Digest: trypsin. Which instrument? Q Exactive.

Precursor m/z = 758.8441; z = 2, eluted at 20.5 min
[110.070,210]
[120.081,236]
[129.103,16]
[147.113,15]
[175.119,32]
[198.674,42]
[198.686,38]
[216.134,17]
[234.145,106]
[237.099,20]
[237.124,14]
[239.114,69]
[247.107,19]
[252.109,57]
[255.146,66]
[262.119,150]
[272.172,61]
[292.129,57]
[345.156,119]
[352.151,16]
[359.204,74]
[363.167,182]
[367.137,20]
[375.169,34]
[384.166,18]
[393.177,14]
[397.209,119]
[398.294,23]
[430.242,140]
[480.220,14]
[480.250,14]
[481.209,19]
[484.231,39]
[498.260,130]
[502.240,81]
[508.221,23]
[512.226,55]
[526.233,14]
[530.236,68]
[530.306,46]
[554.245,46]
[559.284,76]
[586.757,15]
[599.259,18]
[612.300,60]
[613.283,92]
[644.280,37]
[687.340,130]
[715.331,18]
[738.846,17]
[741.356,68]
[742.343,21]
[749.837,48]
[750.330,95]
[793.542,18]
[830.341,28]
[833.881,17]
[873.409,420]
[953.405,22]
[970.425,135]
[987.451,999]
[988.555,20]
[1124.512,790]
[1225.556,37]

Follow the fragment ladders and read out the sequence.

Precursor neutral mass is 1515.674 Da (m/z 758.8441, charge state 2+).

y ladder (C-terminus first), start = water + proton (19.018):
y1 175.119: +156.101 = R
y2 272.172: +97.053 = P
y3 359.204: +87.032 = S
y4 430.242: +71.038 = A
y5 559.284: +129.042 = E
y6 687.340: +128.056 = Q
y? 873.409: +186.069 = a gap that may be W, or A + D, or E + G (this step gives no order)
y? 987.451: +114.042 = N
y? 1124.512: +137.061 = H
y? 1225.556: +101.044 = T
Remaining mass between the last y ion and MH+: 291.12 = a gap that may be Q + Y (this step gives no order)

b series | from N-terminus | start H+ (1.007):
b? 292.129: +291.122 = a gap that may be Q + Y (this step gives no order)
b? 393.177: +101.048 = T
b? 530.236: +137.059 = H
b? 644.280: +114.044 = N
b? 830.341: +186.061 = a gap that may be W, or A + D, or E + G (this step gives no order)

Together the steps give {291.122}THN{186.061}QEASPR, with each open stretch written as its mass.

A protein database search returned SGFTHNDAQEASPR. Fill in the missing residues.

291.122 Da is SGF, whose residues add up to 291.122.
186.061 Da is DA, whose residues add up to 186.064.
The peptide's calculated mass is 1515.670 Da.

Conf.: secure
Ions assigned:
- 110.070: imm. H
- 120.081: imm. F
- 175.119: y1
- 239.114: int. TH
- 252.109: int. HN
- 255.146: y2-NH3
- 272.172: y2
- 292.129: b3
- 359.204: y3
- 367.137: int. HND
- 375.169: b4-H2O
- 393.177: b4
- 430.242: y4
- 502.240: a5
- 512.226: b5-H2O
- 530.236: b5
- 554.245: y10-NH3++
- 559.284: y5
- 613.283: y11++
- 644.280: b6
- 687.340: y6
- 715.331: y13++
- 741.356: y7-NH3
- 749.837: prec-H2O++
- 750.330: prec-NH3++
- 830.341: b8
- 873.409: y8
- 970.425: y9-NH3
- 987.451: y9
- 1124.512: y10
- 1225.556: y11